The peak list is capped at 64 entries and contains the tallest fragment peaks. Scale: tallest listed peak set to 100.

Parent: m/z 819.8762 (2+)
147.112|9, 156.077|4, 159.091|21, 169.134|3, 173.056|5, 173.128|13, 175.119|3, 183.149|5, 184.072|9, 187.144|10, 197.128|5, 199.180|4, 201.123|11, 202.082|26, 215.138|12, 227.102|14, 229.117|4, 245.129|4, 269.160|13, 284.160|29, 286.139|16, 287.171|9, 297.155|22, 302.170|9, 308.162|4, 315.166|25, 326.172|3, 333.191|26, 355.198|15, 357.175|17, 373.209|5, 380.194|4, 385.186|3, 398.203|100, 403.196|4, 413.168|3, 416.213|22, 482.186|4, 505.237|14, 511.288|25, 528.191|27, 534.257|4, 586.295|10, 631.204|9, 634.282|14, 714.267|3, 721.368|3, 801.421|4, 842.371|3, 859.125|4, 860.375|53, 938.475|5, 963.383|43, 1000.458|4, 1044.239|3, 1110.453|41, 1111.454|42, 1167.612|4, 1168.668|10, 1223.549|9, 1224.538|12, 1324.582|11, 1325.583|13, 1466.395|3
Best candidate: (carb)-ASLTLFCPEEGDWK, probable, 85%
Mods: carbamylation on the N-terminus
Calculated monoisotopic mass: 1637.7396 Da
Precursor mass error: -1.0 ppm
Cleavages seen: 10 of 13
Source protein: Microtubule-associated protein 1B (Map1b, P15205)
Position in protein: 184-197
Order taken from the database: A1-S2, P8-E9, G11-D12
Peaks accounted for: y1 +K at 147.112, y2 +W at 333.191, y4 +GD at 505.237, y5 +E at 634.282, y7 +PE at 860.375, y8 +C at 963.383, y9 +F at 1110.453, y11 +TL at 1324.582, b2 +(carb)-AS at 202.082, b3 +L at 315.166, b4 +T at 416.213, y7-H2O at 842.371, b2-H2O at 184.072, b3-H2O at 297.155, b4-H2O at 398.203, b5-H2O at 511.288, a3 at 287.171, int. GD at 173.056, int. SL-CO at 173.128, int. LT-CO at 187.144, int. LT-H2O at 197.128, int. SL at 201.123, int. LT at 215.138, int. PE at 227.102, int. SLT-H2O at 284.160, int. SLT at 302.170, int. PEEG at 413.168, int. PEEGD at 528.191, int. PEEGDW at 714.267, imm. W at 159.091, y9 isotope at 1111.454, y11 isotope at 1325.583

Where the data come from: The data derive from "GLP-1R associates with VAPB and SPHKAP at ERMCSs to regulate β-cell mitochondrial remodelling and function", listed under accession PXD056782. The biological material was derived from Rattus norvegicus. Recorded for this sample: material: beta cell line (insulinoma cells); extract: anti-FLAG co-immunoprecipitate, on-bead tryptic digest. enzyme=trypsin. For these measurements the instrument was Q Exactive and fragmentation was done by HCD.